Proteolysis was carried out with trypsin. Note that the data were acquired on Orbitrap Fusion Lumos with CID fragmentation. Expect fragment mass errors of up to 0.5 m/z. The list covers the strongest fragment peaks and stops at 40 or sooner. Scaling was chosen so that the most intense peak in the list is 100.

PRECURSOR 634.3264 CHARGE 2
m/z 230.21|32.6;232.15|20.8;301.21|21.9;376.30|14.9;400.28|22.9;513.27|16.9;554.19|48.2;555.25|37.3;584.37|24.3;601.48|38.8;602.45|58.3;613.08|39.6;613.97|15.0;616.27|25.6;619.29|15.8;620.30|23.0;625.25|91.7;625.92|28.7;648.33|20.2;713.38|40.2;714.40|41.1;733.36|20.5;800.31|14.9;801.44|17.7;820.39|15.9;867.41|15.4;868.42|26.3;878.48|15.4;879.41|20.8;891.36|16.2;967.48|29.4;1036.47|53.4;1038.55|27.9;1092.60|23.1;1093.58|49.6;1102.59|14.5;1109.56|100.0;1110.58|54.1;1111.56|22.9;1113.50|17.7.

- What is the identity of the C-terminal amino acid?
  Arginine (R)

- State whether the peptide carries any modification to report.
  Yes, it bears a TMT 6/10/11-plex tag on the N-terminus.

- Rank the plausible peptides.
    [+229.1629]-FNELSSEGR [99%]

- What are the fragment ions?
  232.15 [y2] | 602.45 [b3-H2O] | 620.30 [b3] | 625.25 [precursor-H2O^2] | 648.33 [y6] | 733.36 [b4] | 820.39 [b5] | 891.36 [y8] | 1036.47 [b7] | 1093.58 [b8]

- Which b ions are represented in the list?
  b3, b4, b5, b7 and b8.

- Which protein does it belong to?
  NLR family member X1 (Nlrx1, Q5FVQ8), residues 870 to 878.

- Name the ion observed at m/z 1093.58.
  The peak at m/z 1093.58 is assigned to b8, which represents the first 8 residues (FNELSSEG), charge 1+.

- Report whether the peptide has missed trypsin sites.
  Missed sites: 0.